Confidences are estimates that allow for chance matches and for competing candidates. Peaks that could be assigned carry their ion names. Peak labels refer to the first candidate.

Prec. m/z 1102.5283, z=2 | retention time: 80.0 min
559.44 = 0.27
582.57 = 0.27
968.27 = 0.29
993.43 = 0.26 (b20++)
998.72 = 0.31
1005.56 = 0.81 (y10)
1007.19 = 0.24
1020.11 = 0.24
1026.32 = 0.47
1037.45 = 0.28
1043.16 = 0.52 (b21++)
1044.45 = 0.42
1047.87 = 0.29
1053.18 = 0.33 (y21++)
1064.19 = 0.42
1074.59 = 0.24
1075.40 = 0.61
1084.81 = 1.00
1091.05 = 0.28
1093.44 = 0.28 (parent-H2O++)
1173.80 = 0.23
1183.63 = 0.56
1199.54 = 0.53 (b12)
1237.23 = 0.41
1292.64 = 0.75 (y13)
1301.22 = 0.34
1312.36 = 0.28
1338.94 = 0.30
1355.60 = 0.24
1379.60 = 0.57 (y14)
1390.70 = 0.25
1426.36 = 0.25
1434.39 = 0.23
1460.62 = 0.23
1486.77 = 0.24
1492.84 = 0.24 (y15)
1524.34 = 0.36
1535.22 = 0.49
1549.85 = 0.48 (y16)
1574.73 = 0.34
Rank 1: VSFSYAGLSGDDPDLGPAHVVT (strong, 90%)
Molecular formula: C98H146N24O34; Mass error: -0.6 ppm; Intensity explained: 31%; Bonds covered: 8 of 21; From protein: Transmembrane protein 43 (TMEM43, Q9BTV4); Position in protein: 241-262; Protein's organism: Homo sapiens; Observed mass: 2203.042 Da; Specificity: one end was not made by the enzyme

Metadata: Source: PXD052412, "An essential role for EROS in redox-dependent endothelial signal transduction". The sample was prepared from Homo sapiens. The sample: strain: HUVEC; material: cells. The peptides result from digestion with trypsin. Spectra were recorded on LTQ Orbitrap Elite using CID fragmentation. The fragment scans are low resolution (about ±0.5 m/z).